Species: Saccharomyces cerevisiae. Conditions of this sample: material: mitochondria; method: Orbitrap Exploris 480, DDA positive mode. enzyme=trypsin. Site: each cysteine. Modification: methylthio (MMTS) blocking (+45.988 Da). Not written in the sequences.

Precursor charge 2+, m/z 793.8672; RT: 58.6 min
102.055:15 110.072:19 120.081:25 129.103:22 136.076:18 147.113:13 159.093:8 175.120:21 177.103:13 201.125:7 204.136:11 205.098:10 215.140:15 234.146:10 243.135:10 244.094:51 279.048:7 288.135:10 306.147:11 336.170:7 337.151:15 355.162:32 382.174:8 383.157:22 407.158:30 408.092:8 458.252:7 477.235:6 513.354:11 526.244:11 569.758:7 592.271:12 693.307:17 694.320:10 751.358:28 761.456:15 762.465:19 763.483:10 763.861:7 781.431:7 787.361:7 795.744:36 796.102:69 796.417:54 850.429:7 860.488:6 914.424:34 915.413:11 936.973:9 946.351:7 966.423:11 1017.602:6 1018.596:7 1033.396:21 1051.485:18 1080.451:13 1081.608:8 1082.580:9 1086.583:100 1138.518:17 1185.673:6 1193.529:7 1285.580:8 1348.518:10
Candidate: ECEVTAM[Oxidation]PTFVLGK
How sure: 90%
Chemical formula: C68H111N15O22S3 | Theoretical neutral mass: 1585.7190 Da | Share of listed intensity explained: 11% | Bonds covered: 5 of 13 | Precursor neutral mass: 1585.720 Da
Peak identities:
- 147.113: y1
- 204.136: y2
- 761.456: y7
- 279.048: b2
- 408.092: b3
- 129.103: y1-H2O
- 102.055: a1
- 120.081: immonium F